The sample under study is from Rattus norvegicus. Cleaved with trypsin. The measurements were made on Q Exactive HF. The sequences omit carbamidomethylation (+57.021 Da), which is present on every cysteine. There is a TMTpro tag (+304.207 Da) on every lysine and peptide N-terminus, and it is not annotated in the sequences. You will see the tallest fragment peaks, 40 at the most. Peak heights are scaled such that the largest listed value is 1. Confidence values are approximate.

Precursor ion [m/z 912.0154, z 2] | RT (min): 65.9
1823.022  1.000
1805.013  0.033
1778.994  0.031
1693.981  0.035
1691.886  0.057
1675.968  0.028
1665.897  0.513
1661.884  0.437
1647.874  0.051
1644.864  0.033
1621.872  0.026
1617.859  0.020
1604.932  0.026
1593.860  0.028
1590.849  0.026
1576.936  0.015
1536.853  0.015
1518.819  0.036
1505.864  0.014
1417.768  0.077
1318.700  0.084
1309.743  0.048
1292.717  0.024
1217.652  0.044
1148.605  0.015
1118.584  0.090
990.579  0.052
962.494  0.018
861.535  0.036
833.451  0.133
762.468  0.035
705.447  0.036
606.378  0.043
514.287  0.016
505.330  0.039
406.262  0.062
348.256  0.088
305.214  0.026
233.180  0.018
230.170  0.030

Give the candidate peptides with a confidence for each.
TVTVGVEYRPVVAE
Posterior probability: 99%

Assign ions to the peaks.
ion	m/z
tag ion	305.214
b1	406.262
b2	505.330
y5	514.287
b3	606.378
b4	705.447
b5	762.468
y7	833.451
b6	861.535
y8	962.494
b7	990.579
y10	1118.584
y11	1217.652
b9-NH3	1292.717
b9	1309.743
y12	1318.700
y13	1417.768
b11	1505.864
a12	1576.936
b12	1604.932
b13	1675.968
parent	1823.022